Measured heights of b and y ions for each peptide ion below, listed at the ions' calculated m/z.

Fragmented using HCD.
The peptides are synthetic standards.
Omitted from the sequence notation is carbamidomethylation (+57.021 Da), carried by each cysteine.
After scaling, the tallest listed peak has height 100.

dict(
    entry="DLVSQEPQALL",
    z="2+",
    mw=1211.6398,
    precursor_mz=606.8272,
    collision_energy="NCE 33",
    moz=[968.4683, 897.4312, 769.3727, 672.3199, 543.2773, 541.3344, 415.2187, 328.1867, 316.2231, 245.1860, 229.1183, 132.1019],
    intensity=[22, 8, 3, 28, 6, 34, 8, 29, 3, 48, 100, 37],
    ion=["b9+", "b8+", "b7+", "b6+", "b5+", "y5+", "b4+", "b3+", "y3+", "y2+", "b2+", "y1+"]
)

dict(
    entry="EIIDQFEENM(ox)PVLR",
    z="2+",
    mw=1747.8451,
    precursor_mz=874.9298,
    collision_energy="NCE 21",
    moz=[1574.7407, 1506.7257, 1461.6566, 1393.6416, 1278.6147, 1265.5354, 1150.5562, 1118.5000, 1003.4877, 875.4146, 810.4085, 753.8665, 746.3719, 745.4025, 697.3245, 639.8110, 631.3596, 599.3035, 575.7817, 484.3242, 471.2449, 387.2714, 356.2180, 288.2030, 243.1339, 175.1190],
    intensity=[3, 3, 3, 15, 6, 11, 23, 2, 24, 100, 3, 17, 11, 11, 6, 4, 7, 8, 1, 35, 5, 1, 6, 10, 14, 13],
    ion=["b13+", "y12+", "b12+", "y11+", "y10+", "b10+", "y9+", "b9+", "y8+", "b7+", "y13++", "y12++", "b6+", "y6+", "y11++", "y10++", "y5+", "b5+", "y9++", "y4+", "b4+", "y3+", "b3+", "y2+", "b2+", "y1+"]
)

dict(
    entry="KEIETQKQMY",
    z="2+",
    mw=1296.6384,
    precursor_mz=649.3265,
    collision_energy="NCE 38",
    moz=[1169.5507, 1040.5081, 985.5313, 927.4241, 857.4727, 798.3815, 729.3777, 697.3338, 601.3192, 569.2752, 558.7896, 500.2715, 493.2693, 441.1802, 429.2400, 371.2289, 313.1216, 258.1448, 182.0812],
    intensity=[5, 11, 23, 9, 100, 17, 68, 7, 27, 50, 6, 33, 37, 9, 14, 54, 52, 49, 95],
    ion=["y9+", "y8+", "b8+", "y7+", "b7+", "y6+", "b6+", "y5+", "b5+", "y4+", "b9++", "b4+", "b8++", "y3+", "b7++", "b3+", "y2+", "b2+", "y1+"]
)

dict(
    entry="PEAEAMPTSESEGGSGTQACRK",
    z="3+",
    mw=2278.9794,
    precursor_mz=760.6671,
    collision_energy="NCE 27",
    moz=[1651.7340, 1554.6813, 1453.6335, 1366.6016, 1237.5590, 1150.5270, 1091.9706, 1027.4493, 1021.4844, 991.9307, 964.4629, 927.4095, 907.4414, 891.8909, 826.3707, 820.4094, 777.8443, 763.3879, 727.3204, 726.3127, 683.8044, 662.3403, 629.2599, 619.2831, 575.7671, 534.2817, 511.2458, 498.2195, 482.7351, 463.2446, 454.2244, 427.1823, 410.7083, 303.2139, 298.1397, 227.1026, 147.1128],
    intensity=[5, 1, 1, 1, 5, 3, 17, 62, 10, 18, 2, 31, 3, 31, 100, 4, 4, 1, 5, 1, 2, 1, 18, 4, 1, 2, 4, 14, 2, 2, 2, 11, 1, 1, 12, 27, 1],
    ion=["y16+", "y15+", "y14+", "y13+", "y12+", "y11+", "y21++", "y20++", "y10+", "y19++", "y9+", "y18++", "y8+", "y17++", "y16++", "y7+", "y15++", "y6+", "y14++", "b7+", "y13++", "y5+", "b6+", "y12++", "y11++", "y4+", "y10++", "b5+", "y9++", "y3+", "y8++", "b4+", "y7++", "y2+", "b3+", "b2+", "y1+"]
)

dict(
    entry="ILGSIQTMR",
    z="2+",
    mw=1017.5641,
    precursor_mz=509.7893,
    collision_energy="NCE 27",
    moz=[905.4873, 792.4033, 735.3818, 648.3497, 535.2657, 453.2473, 407.2071, 371.2289, 368.1945, 306.1594, 284.1969, 227.1754, 175.1190],
    intensity=[16, 100, 5, 4, 6, 5, 1, 1, 1, 1, 2, 28, 3],
    ion=["y8+", "y7+", "y6+", "y5+", "y4+", "y8++", "y3+", "b4+", "y6++", "y2+", "b3+", "b2+", "y1+"]
)

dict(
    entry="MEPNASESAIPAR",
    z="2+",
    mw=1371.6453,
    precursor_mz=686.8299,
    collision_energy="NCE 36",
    moz=[1241.6121, 1112.5695, 1015.5167, 901.4738, 830.4366, 743.4046, 614.3621, 556.7884, 543.2231, 527.3300, 456.2929, 358.1431, 343.2088, 261.0904, 246.1561, 175.1190],
    intensity=[1, 74, 71, 91, 100, 54, 82, 24, 3, 29, 22, 1, 92, 20, 3, 23],
    ion=["y12+", "y11+", "y10+", "y9+", "y8+", "y7+", "y6+", "y11++", "b5+", "y5+", "y4+", "b3+", "y3+", "b2+", "y2+", "y1+"]
)

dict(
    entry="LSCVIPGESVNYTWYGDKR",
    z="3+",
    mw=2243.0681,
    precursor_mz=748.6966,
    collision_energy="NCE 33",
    moz=[1671.7761, 1574.7234, 1388.6593, 1301.6273, 1202.5588, 1088.5160, 925.4526, 892.9338, 836.3917, 824.4050, 787.8654, 759.3546, 694.8333, 651.3173, 638.3256, 601.7831, 573.3065, 475.2623, 463.2299, 460.2224, 418.2408, 361.1540, 303.2139, 201.1234, 175.1190, 159.0923],
    intensity=[5, 2, 7, 5, 25, 13, 26, 17, 100, 16, 6, 2, 4, 1, 14, 1, 4, 9, 1, 21, 2, 19, 49, 7, 10, 2],
    ion=["y14+", "y13+", "y11+", "y10+", "y9+", "y8+", "y7+", "y15++", "y14++", "y6+", "y13++", "y12++", "y11++", "y10++", "y5+", "y9++", "b5+", "y4+", "y7++", "b4+", "y3+", "b3+", "y2+", "b2+", "y1+", "W immonium"]
)

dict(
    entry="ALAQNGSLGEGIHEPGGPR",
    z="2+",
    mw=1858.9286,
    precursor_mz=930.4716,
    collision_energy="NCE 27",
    moz=[1476.7190, 1377.6757, 1362.6760, 1305.6545, 1248.6332, 1218.6226, 1105.5385, 1048.5171, 941.4687, 919.4744, 894.9530, 838.4109, 802.8924, 749.3689, 738.8631, 681.8417, 642.3206, 612.3100, 498.2671, 483.2674, 256.1656, 185.1284],
    intensity=[23, 57, 29, 14, 15, 29, 57, 8, 8, 31, 6, 52, 25, 32, 16, 11, 5, 26, 7, 100, 7, 6],
    ion=["y15+", "b14+", "y14+", "y13+", "b13+", "y12+", "y11+", "y10+", "b10+", "y9+", "y18++", "y17++", "y16++", "y7+", "y15++", "y14++", "b7+", "y6+", "b5+", "y5+", "b3+", "b2+"]
)

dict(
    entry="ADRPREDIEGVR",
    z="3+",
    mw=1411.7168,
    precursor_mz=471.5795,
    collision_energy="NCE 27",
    moz=[817.4050, 688.3624, 671.3471, 619.8098, 573.3355, 570.2756, 541.7649, 535.7831, 487.2567, 477.2436, 460.2514, 420.7016, 363.1881, 343.1725, 331.2088, 298.6668, 287.1714, 274.1874, 187.0713, 175.1190],
    intensity=[2, 4, 1, 23, 43, 21, 15, 34, 1, 5, 22, 100, 6, 8, 19, 6, 1, 1, 4, 20],
    ion=["y7+", "y6+", "y11++", "b11++", "y5+", "b10++", "b9++", "y9++", "y8++", "b8++", "y4+", "b7++", "b6++", "b3+", "y3+", "b5++", "y5++", "y2+", "b2+", "y1+"]
)

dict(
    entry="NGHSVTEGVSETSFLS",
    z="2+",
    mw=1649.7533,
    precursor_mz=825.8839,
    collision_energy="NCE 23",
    moz=[1432.6339, 1285.5656, 1097.4858, 968.4432, 881.4112, 773.3626, 770.3567, 716.8206, 643.2864, 599.7704, 549.2465, 495.2310, 219.1339],
    intensity=[29, 24, 28, 21, 100, 81, 16, 59, 41, 65, 32, 19, 47],
    ion=["b14+", "b13+", "b11+", "b10+", "b9+", "b15++", "y7+", "b14++", "b13++", "b12++", "b11++", "b5+", "y2+"]
)